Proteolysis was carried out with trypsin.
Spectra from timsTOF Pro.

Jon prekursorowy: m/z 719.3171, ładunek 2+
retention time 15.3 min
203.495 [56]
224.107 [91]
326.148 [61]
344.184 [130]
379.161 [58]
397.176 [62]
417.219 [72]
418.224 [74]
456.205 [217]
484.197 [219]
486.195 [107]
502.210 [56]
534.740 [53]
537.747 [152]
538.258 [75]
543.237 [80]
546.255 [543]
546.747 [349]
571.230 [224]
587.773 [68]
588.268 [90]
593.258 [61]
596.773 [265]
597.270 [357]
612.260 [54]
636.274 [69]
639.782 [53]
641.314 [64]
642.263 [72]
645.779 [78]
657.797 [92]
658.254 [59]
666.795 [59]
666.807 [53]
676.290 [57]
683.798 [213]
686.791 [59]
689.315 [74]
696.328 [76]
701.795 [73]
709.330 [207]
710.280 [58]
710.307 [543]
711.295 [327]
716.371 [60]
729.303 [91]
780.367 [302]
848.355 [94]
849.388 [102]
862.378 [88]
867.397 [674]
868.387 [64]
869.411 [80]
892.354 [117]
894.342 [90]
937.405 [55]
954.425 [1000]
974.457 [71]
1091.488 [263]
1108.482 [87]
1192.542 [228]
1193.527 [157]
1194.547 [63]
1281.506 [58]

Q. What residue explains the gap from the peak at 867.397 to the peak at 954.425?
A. Here the gap is 87.028, a match for serine (S) with its residue mass of 87.032.

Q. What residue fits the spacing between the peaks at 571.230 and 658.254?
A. Delta = 87.024; match: serine (S) (residue mass 87.032).

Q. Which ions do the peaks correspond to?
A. 417.219 y3, 546.255 y4, 709.330 y5, 780.367 y6, 867.397 y7, 954.425 y8, 1091.488 y9, 1192.542 y10, 596.773 y10^2, 683.798 y11^2, 484.197 b4, 571.230 b5, 658.254 b6, 729.303 b7, 892.354 b8, 849.388 y7-H2O, 937.405 y8-NH3, 587.773 y10-H2O^2, 588.268 y10-NH3^2, 711.295 b7-H2O, 502.210 b9-H2O^2, 456.205 a4, 543.237 a5, 710.307 prec-H2O^2, 326.148 int(THS), 597.270 y10^2 M+1

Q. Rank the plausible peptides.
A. AC[+71.0371]THSSAYENQR (prob. 99%)

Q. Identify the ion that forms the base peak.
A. Identity of m/z 954.425: y8 - the last 8 residues (SSAYENQR), charge 1+.

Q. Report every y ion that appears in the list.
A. y3, y4, y5, y6, y7, y8, y9, y10 and y11.

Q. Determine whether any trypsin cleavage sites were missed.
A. No site was missed.

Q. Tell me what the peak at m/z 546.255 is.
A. The peak at m/z 546.255 is the ion y4, which here means the last 4 residues (ENQR), charge 1+.